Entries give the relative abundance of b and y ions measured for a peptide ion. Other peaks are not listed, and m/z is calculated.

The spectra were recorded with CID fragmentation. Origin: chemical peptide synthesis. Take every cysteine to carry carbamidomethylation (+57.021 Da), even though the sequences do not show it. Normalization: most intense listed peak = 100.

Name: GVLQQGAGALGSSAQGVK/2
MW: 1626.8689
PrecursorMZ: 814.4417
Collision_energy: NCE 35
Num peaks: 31
270.181 2 b3
303.203 7 y3
398.240 4 b4
431.261 5 y4
502.298 7 y5
526.298 10 b5
583.320 3 b6
589.330 17 y6
615.826 5 y14^2+
654.357 16 b7
676.362 24 y7
679.855 21 y15^2+
711.378 6 b8
733.384 100 y8
736.397 27 y16^2+
782.416 23 b9
846.468 61 y9
895.500 44 b10
917.505 23 y10
952.521 11 b11
974.527 76 y11
1039.553 8 b12
1045.564 21 y12
1102.585 75 y13
1126.585 4 b13
1197.622 5 b14
1230.644 30 y14
1325.681 12 b15
1358.702 4 y15
1382.702 3 b16
1481.771 20 b17

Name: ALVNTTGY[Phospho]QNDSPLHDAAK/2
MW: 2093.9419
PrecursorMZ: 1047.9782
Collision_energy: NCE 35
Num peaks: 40
398.240 3 b4
404.214 12 y4
499.287 4 b5
534.259 5 y10^2+
541.273 16 y5
598.289 2 y11^2+
600.335 5 b6
654.357 7 y6
657.357 2 b7
719.804 2 y12^2+
748.314 6 y13^2+
751.410 59 y7
798.838 6 y14^2+
838.442 100 y8
846.375 5 b15^2+
849.362 26 y15^2+
900.386 8 b8
903.888 4 b16^2+
906.383 85 y16^2+
939.407 9 b17^2+
953.469 21 y9
955.918 29 y17^2+
974.925 20 b18^2+
1012.460 19 y18^2+
1028.445 8 b9
1067.512 27 y10
1142.488 8 b10
1195.570 16 y11
1257.515 39 b11
1344.547 14 b12
1438.600 12 y12
1495.621 47 y13
1554.684 6 b14
1596.669 23 y14
1691.742 13 b15
1697.717 7 y15
1806.769 20 b16
1811.760 6 y16
1877.807 2 b17
1948.844 3 b18

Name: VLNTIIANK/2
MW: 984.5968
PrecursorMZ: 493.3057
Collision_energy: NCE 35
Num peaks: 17
147.113 1 y1
213.160 33 b2
261.156 6 y2
327.203 9 b3
332.193 19 y3
387.229 4 y7^2+
428.250 16 b4
443.771 3 y8^2+
445.277 47 y4
541.334 23 b5
558.361 19 y5
654.419 11 b6
659.409 19 y6
725.456 4 b7
773.452 100 y7
839.499 3 b8
886.536 5 y8

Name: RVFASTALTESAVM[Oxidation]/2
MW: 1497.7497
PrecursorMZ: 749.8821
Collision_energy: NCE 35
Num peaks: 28
256.177 2 b2
265.122 24 y2
336.159 9 y3
403.245 8 b3
423.191 23 y4
423.745 5 b8^2+
474.282 15 b4
538.790 6 b10^2+
552.233 22 y5
561.314 10 b5
582.306 20 b11^2+
617.825 38 b12^2+
653.281 60 y6
662.362 15 b6
667.359 77 b13^2+
733.399 28 b7
766.365 18 y7
837.402 11 y8
846.483 100 b8
938.450 6 y9
947.531 48 b9
1025.482 8 y10
1076.573 52 b10
1096.519 6 y11
1163.605 22 b11
1234.643 75 b12
1243.588 6 y12
1333.711 77 b13

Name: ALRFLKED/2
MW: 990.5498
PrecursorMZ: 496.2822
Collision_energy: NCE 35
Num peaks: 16
185.128 2 b2
244.653 20 b4^2+
263.087 4 y2
341.230 5 b3
365.242 8 b6^2+
391.182 7 y3
404.222 4 y6^2+
429.763 100 b7^2+
460.764 7 y7^2+
488.298 20 b4
504.266 1 y4
601.382 27 b5
651.335 3 y5
729.477 49 b6
807.436 4 y6
858.520 4 b7

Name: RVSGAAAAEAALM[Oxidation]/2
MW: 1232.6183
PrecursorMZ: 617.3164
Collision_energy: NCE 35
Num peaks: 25
256.177 4 b2
271.656 3 b6^2+
279.137 40 y2
342.693 2 b8^2+
343.209 4 b3
350.174 18 y3
400.230 2 b4
407.214 7 b9^2+
421.212 25 y4
442.733 26 b10^2+
471.267 8 b5
478.251 59 b11^2+
534.793 47 b12^2+
542.305 21 b6
550.254 23 y5
684.379 31 b8
692.328 10 y7
763.365 6 y8
813.421 42 b9
834.403 2 y9
884.458 43 b10
891.424 2 y10
955.496 100 b11
978.456 7 y11
1068.580 98 b12